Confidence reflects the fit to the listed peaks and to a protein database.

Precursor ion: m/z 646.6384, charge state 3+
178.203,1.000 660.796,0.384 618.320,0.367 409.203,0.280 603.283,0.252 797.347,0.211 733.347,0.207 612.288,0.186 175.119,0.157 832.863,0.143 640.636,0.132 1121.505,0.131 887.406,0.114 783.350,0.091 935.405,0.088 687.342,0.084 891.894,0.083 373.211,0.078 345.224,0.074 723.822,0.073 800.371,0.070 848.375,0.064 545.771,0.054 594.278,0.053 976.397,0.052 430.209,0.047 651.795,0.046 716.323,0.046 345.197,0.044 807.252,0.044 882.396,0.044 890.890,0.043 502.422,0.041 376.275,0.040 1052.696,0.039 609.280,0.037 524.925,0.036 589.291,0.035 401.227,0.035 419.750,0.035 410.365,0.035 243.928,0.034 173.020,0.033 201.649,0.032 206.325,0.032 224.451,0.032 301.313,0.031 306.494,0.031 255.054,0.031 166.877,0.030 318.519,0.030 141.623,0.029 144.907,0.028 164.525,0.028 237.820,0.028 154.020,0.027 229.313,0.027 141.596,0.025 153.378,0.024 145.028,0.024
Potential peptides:
1) (tmt)-DSGRGDSVSDN(deam)GSEAVR (confidence 99%)
Precursor error: +0.4 ppm
Cleavages seen: 9 of 16
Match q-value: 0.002
Precursor neutral mass: 1936.893 Da
Peak identities: 175.119: y1 | 345.224: y3 | 618.320: y6 | 733.347: y7 | 848.375: y8 | 935.405: y9 | 1121.505: y11 | 345.197: b1 | 409.203: b6++ | 545.771: b9++ | 603.283: b10++ | 660.796: b11++ | 797.347: b14++ | 832.863: b15++ | 882.396: b16++ | 716.323: y7-NH3 | 800.371: b6-NH3 | 887.406: b7-NH3 | 594.278: b10-H2O++ | 651.795: b11-H2O++ | 723.822: b13-H2O++ | 640.636: p-H2O+++

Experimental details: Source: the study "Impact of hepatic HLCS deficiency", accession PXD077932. Origin (species): Mus musculus. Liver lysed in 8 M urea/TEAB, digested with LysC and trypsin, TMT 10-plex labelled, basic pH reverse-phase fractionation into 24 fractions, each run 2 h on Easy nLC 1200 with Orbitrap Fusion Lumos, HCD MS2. Sample conditions: run type: fraction series; material: liver; genotype: Hlcs floxed; time: 24 h fasted; tmt mix: eGFP-injected control and iCre-injected Hlcs liver knockout; fraction: 10. The peptides come from proteins digested with trypsin. Instrument: Orbitrap Fusion Lumos (fragmentation by HCD).